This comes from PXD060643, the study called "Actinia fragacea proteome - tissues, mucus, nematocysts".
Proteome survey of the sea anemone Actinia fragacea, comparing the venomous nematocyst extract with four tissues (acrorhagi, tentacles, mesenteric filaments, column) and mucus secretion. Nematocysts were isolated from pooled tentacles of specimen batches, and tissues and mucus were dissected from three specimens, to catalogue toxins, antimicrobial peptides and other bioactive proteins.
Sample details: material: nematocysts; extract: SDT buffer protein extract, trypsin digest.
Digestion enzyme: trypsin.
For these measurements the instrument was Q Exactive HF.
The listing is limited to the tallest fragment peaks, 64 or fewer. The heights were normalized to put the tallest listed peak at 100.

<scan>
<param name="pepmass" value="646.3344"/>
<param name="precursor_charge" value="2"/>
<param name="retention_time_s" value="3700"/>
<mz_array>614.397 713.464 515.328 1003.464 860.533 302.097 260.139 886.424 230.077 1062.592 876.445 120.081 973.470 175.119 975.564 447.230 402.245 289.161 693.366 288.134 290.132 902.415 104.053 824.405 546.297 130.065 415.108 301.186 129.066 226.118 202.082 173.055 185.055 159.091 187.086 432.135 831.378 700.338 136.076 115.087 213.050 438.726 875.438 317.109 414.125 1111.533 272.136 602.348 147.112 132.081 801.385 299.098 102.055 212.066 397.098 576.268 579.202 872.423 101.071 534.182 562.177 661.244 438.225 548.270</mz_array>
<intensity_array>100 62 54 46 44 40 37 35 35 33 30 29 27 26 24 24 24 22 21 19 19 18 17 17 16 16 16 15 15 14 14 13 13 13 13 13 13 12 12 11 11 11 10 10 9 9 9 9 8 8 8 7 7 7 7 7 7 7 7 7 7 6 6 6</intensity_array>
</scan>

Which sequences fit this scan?
DNSDFVVLINR - firm

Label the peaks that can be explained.
imm. F: 120.081
y1: 175.119
a2: 202.082
b2-H2O: 212.066
b2-NH3: 213.050
b2: 230.077
y2-NH3: 272.136
y2: 289.161
b3-H2O: 299.098
b3: 317.109
y3: 402.245
b4-H2O: 414.125
b4-NH3: 415.108
b4: 432.135
y4: 515.328
b5-NH3: 562.177
b5: 579.202
y5: 614.397
b6-NH3: 661.244
y6: 713.464
y7: 860.533
y8: 975.564
y9: 1062.592

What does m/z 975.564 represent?
The m/z 975.564 peak is y8, meaning the last 8 residues (DFVVLINR), charge 1+.

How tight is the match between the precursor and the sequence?
The theoretical value, m/z 646.3357, yields a relative error of -2.0 ppm.

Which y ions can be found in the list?
y1, y2, y3, y4, y5, y6, y7, y8 and y9.

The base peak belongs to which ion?
Identity of m/z 614.397: y5 - the last 5 residues (VLINR), charge 1+.